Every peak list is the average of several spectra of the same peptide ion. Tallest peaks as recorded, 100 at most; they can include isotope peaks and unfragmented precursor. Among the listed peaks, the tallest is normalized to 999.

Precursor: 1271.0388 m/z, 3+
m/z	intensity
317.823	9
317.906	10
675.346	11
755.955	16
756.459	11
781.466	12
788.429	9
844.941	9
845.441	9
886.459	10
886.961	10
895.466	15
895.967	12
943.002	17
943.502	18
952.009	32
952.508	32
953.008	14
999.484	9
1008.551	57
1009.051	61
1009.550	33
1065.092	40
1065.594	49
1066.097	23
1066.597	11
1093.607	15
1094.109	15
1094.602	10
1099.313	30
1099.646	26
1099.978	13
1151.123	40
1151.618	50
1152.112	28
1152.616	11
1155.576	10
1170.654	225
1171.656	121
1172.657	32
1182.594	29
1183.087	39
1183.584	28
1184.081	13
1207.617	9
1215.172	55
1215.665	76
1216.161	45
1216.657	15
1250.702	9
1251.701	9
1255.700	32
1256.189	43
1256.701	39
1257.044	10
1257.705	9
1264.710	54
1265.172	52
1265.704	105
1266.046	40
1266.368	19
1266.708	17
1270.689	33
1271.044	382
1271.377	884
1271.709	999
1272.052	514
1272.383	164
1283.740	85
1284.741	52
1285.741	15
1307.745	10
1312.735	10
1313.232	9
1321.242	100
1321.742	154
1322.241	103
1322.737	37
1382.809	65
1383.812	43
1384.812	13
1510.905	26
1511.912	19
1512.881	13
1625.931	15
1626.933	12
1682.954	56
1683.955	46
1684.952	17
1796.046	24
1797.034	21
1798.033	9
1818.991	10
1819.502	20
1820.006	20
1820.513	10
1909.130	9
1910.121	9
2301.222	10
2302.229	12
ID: WGASDVHFVRPVHTVTLLLGDKVIPATILGIQSDR [firm]
Intensity explained: 87%
Backbone bonds with an ion: 13 of 34
From protein: Glycine--tRNA ligase beta subunit (glyS, P00961)
Explained peaks:
675.346 y6
755.955 y14++
756.459 y14++ 13C
788.429 y7
844.941 b15++
845.441 b15++ 13C
886.459 b16-H2O++
886.961 b16-H2O++ 13C
895.466 b16++
895.967 b16++ 13C
943.002 b17-H2O++
943.502 b17-H2O++ 13C
952.009 b17++
952.508 b17++ 13C
953.008 b17++ 13C2
1008.551 b18++
1009.051 b18++ 13C
1009.550 b18++ 13C2
1065.092 b19++
1065.594 b19++ 13C
1066.097 b19++ 13C2
1066.597 b19++ 13C3
1093.607 b20++
1094.109 b20++ 13C
1094.602 b20++ 13C2
1151.123 b21++
1151.618 b21++ 13C
1152.112 b21++ 13C2
1152.616 b21++ 13C3
1155.576 b10
1170.654 y11
1171.656 y11 13C
1172.657 y11 13C2
1215.172 b22++
1215.665 b22++ 13C
1216.161 b22++ 13C2
1216.657 b22++ 13C3
1255.700 b23-H2O++
1256.189 b23-H2O++ 13C
1256.701 b23-H2O++ 13C2
1264.710 b23++
1271.044 precursor+++
1271.377 precursor+++ 13C
1271.709 precursor+++ 13C2
1272.052 precursor+++ 13C3
1283.740 y12
1284.741 y12 13C
1285.741 y12 13C2
1312.735 b24-NH3++
1313.232 b24-NH3++ 13C
1321.242 b24++
1321.742 b24++ 13C
1322.241 b24++ 13C2
1322.737 b24++ 13C3
1382.809 y13
1383.812 y13 13C
1384.812 y13 13C2
1510.905 y14
1511.912 y14 13C
1625.931 y15
1626.933 y15 13C
1682.954 y16
1683.955 y16 13C
1684.952 y16 13C2
1796.046 y17
1797.034 y17 13C
1798.033 y17 13C2
1909.130 y18
1910.121 y18 13C
2301.222 b21
2302.229 b21 13C

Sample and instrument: Origin (species): Escherichia coli. The experiment used HCD for fragmentation.